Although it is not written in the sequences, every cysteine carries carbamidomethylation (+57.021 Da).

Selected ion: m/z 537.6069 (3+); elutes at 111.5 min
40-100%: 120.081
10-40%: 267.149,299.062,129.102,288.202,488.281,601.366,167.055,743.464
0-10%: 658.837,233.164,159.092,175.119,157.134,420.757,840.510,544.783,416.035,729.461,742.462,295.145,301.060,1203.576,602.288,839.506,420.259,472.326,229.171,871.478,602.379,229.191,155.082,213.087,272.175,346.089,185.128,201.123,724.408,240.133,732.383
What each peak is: 175.119 = y1 +R | 288.202 = y2 +I | 488.281 = y4 +AE | 601.366 = y5 +L | 729.461 = y6 +K | 544.783 = y9 2+ +DDE | 1203.576 = y10 +D | 602.288 = y10 2+ | 658.837 = y11 2+ +L | 295.145 = b2 +FF | 267.149 = a2 | 157.134 = internal-LA-CO | 185.128 = internal-LA | 346.089 = internal-DDD | 120.081 = imm F
Putative peptide: FFLDDDEKLAEIR
Match probability: 99%
Modifications: none
Theoretical neutral mass: 1609.7988 Da
Explained intensity: 61%
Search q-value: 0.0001
From protein: Tryptophan--tRNA ligase, cytoplasmic (wars-1, G5EDY2)
Position in protein: 352-364
Residues whose order the peaks leave open: D5-E7, A10-E11

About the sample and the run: The sample originates from Caenorhabditis elegans. Sample details: material: whole animals, neuronal proteins labelled by TurboID; genotype: pkc-1(nj3) loss of function; pan-neuronal TurboID; time: young adult; extract: streptavidin-enriched proteins, total peptides. Protein cleavage by trypsin. The mass spectrometer used was Q Exactive HF, with HCD as the fragmentation method.